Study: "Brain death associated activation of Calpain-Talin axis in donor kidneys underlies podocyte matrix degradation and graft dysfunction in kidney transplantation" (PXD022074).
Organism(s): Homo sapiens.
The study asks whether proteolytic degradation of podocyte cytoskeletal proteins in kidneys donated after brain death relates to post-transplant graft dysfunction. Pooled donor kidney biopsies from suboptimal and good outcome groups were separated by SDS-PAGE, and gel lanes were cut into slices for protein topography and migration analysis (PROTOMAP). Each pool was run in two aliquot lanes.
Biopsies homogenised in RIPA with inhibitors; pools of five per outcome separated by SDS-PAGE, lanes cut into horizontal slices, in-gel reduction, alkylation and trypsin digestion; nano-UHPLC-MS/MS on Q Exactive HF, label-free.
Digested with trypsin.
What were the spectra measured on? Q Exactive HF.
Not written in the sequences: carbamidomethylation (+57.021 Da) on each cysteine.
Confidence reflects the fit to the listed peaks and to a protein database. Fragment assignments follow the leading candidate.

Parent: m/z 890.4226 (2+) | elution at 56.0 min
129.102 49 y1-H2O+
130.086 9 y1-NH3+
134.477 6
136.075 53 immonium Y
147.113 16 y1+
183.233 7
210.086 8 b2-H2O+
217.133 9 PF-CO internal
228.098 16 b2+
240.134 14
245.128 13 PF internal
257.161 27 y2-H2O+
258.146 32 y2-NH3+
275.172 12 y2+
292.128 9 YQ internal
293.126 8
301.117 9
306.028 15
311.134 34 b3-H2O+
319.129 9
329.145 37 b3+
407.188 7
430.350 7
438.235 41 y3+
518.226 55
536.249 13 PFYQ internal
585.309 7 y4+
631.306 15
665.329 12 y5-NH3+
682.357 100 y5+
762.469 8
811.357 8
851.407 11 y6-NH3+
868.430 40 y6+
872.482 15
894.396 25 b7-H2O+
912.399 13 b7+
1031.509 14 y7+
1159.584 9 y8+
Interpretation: (ac)-ANTYEKYWPFYQK
Probability: 90%
PTMs: acetylation on the N-terminus; Explained intensity: 77%; Bonds covered: 10 of 12; Protein: Glycine amidinotransferase, mitochondrial (GATM, P50440); Location: 97-109; Order not fixed by the main ion series: A1-N2, Y4-E5